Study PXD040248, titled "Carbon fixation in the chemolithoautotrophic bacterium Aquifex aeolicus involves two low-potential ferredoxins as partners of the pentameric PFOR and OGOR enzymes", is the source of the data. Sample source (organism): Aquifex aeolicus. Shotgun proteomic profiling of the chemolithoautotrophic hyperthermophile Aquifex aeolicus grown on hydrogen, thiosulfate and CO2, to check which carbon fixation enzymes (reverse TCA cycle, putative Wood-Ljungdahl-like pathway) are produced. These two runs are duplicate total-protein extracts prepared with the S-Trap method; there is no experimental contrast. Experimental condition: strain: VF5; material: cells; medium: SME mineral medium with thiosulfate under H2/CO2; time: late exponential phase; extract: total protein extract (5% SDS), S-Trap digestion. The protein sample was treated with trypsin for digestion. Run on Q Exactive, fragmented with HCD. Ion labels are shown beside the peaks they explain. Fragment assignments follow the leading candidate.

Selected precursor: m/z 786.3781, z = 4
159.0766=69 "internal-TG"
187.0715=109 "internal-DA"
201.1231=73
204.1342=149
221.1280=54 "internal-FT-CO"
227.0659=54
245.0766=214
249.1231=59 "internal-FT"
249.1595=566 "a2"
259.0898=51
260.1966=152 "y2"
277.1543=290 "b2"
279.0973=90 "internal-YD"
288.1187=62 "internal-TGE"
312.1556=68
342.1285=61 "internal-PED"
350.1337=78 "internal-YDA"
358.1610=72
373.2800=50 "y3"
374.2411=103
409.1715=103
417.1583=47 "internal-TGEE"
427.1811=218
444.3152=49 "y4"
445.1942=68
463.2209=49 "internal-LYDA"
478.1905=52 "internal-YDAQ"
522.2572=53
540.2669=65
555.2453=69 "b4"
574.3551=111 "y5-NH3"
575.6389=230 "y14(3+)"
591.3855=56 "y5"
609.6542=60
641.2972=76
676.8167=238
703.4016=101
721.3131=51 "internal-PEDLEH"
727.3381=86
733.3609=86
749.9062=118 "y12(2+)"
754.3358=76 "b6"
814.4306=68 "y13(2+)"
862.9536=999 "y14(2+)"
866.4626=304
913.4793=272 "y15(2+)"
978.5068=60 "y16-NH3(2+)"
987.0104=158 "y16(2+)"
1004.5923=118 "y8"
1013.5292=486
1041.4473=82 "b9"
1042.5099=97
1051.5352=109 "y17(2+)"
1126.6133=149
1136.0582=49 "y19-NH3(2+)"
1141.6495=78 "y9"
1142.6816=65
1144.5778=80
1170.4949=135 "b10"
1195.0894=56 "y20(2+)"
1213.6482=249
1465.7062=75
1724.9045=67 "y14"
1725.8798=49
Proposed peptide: YLYDAQTGEEFTPEDLEHHYIFAIIK
ID confidence: 0.99
Competing matches: none found
Precursor error: -4.4 ppm; Cleavages seen: 15 of 25; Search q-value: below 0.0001; Species: Aquifex aeolicus; Observed mass: 3141.483 Da
Probably mixed in: EDISLFYESLGIGK [z=2] - y2 at 204.1342, b2 at 245.0766, b3 at 358.1610, y4 at 374.2411, b4 at 445.1942, y7 at 703.4016, y8 at 866.4626, y9 at 1013.5292, y10 at 1126.6133, y11 at 1213.6482